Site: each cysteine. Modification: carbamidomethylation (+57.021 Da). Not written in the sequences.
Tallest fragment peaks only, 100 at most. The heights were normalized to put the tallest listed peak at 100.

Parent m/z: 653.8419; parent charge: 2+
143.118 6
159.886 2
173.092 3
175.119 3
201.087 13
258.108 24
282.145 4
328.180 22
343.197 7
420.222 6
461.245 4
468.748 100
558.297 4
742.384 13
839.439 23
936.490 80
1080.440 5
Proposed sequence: AEGIPPSPPGAGTR
Assignment confidence: 0.99
Modifications: none | Monoisotopic mass: 1305.6677 Da | Precursor mass error: +1.2 ppm | Protein's organism: Mus musculus
Peak annotations: y10^2 = 468.748, y10 = 936.490, b3 = 258.108, y9 = 839.439, y7^2 = 328.180, y8 = 742.384, b2 = 201.087, y9^2 = 420.222, internal-PPS = 282.145, y6 = 558.297, y5 = 461.245, y1 = 175.119, a2 = 173.092

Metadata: The sample comes from Mus musculus. Recorded for this sample: material: soleus muscle fiber sarcoplasm, laser-microdissected; extract: tryptic digest. Enzymatic digestion was performed using trypsin. MS used: Q Exactive.